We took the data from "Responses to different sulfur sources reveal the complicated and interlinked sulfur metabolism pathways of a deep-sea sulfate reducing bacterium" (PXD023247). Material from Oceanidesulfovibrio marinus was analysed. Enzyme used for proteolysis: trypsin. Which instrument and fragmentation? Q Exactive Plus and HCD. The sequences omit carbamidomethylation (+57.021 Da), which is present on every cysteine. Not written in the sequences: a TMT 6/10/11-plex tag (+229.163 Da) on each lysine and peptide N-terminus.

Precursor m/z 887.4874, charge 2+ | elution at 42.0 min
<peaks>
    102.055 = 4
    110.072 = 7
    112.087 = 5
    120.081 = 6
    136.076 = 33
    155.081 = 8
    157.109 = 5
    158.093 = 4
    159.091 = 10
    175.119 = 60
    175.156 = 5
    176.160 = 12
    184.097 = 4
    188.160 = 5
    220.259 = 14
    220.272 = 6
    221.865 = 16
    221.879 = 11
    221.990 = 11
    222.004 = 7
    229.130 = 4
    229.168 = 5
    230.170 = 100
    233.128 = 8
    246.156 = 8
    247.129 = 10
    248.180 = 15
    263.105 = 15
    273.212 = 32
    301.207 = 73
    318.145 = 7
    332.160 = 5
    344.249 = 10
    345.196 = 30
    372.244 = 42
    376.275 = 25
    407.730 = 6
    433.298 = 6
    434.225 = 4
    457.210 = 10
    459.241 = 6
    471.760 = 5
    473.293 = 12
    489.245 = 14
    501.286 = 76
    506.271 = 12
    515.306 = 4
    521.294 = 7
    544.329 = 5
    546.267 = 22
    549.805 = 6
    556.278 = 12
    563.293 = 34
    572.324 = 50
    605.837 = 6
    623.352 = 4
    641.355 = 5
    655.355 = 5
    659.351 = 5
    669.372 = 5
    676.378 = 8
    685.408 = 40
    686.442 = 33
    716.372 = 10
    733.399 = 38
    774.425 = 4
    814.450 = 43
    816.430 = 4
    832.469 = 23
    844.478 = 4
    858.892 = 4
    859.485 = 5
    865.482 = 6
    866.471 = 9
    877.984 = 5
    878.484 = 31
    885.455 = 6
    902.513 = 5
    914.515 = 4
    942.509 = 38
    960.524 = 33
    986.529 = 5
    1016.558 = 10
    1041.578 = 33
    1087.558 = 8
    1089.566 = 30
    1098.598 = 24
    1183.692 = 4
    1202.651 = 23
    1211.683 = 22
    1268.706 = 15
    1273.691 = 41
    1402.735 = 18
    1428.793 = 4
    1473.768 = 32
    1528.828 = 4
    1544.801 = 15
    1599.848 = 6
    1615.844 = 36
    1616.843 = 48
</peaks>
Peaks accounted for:
175.12 → y1 +R
246.16 → y2 +A
506.27 → y4 +PY
563.29 → y5 +G
676.38 → y6 +L
733.40 → y7 +G
832.47 → y8 +V
960.52 → y9 +Q
1089.57 → y10 +E
1202.65 → y11 +L
1273.69 → y12 +A
1402.74 → y13 +E
1473.77 → y14 +A
301.21 → b1 +A
372.24 → b2 +A
501.29 → b3 +E
572.32 → b4 +A
685.41 → b5 +L
814.45 → b6 +E
942.51 → b7 +Q
1041.58 → b8 +V
1098.60 → b9 +G
1211.68 → b10 +L
1268.71 → b11 +G
1528.83 → b13 +PY
1599.85 → b14 +A
157.11 → y1-18
158.09 → y1-17
229.13 → y2-17
489.25 → y4-17
546.27 → y5-17
659.35 → y6-17
716.37 → y7-17
273.21 → a1
344.25 → a2
473.29 → a3
544.33 → a4
914.52 → a7
1183.69 → a10
878.48 → p-18(2+)
155.08 → internal-GP
318.15 → internal-GPY
332.16 → internal-PYA
102.06 → immonium E
112.09 → immonium R-17
136.08 → immonium Y
230.17 → cleaved tag
Peptide call: AAEALEQVGLGPYAR - confident
PTMs: only the fixed ones; Calculated monoisotopic mass: 1772.9624 Da; Precursor mass error: -1.2 ppm; Explained intensity: 69%; Bond coverage: 13 of 14; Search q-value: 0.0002; Measured neutral mass: 1772.960 Da; Residues whose order the peaks leave open: P12-Y13